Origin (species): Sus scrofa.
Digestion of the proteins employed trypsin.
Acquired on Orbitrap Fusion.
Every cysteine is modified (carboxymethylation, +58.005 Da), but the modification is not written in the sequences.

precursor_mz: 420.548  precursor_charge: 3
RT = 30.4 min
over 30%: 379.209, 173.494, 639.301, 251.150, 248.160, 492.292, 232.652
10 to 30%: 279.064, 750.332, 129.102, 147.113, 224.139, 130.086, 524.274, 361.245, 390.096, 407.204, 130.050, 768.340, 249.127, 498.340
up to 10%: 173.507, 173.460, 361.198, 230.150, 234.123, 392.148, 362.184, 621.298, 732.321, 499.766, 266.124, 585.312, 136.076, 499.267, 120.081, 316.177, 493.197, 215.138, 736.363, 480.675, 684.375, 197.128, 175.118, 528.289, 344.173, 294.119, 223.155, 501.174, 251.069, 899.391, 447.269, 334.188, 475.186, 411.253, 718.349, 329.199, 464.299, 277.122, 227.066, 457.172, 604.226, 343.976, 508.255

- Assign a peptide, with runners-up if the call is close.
  - LHQLEDM(diox)LTK	very likely

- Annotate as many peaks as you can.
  {"147.113": "y1 +K", "248.160": "y2 +T", "361.245": "y3 +L", "524.274": "y4 +M(diox)", "639.301": "y5 +D", "768.340": "y6 +E", "251.150": "b2 +LH", "379.209": "b3 +Q", "492.292": "b4 +L", "736.363": "b6 +ED", "899.391": "b7 +M(diox)", "129.102": "y1-H2O", "130.086": "y1-NH3", "230.150": "y2-H2O", "750.332": "y6-H2O", "361.198": "b3-H2O", "362.184": "b3-NH3", "718.349": "b6-H2O", "223.155": "a2", "464.299": "a4", "197.128": "internal-LT-H2O", "215.138": "internal-LT", "249.127": "internal-M(diox)L-CO", "251.069": "internal-DM(diox)-CO", "266.124": "internal-HQ", "277.122": "internal-M(diox)L", "279.064": "internal-DM(diox)", "392.148": "internal-DM(diox)L", "493.197": "internal-DM(diox)LT", "508.255": "internal-HQLE"}

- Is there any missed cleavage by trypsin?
  No missed cleavages.

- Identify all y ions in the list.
  y1, y2, y3, y4, y5 and y6.

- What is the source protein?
  Alpha-1-antitrypsin (SERPINA1, P50447), residues 287 to 296; number of other genes with the same peptide: 1.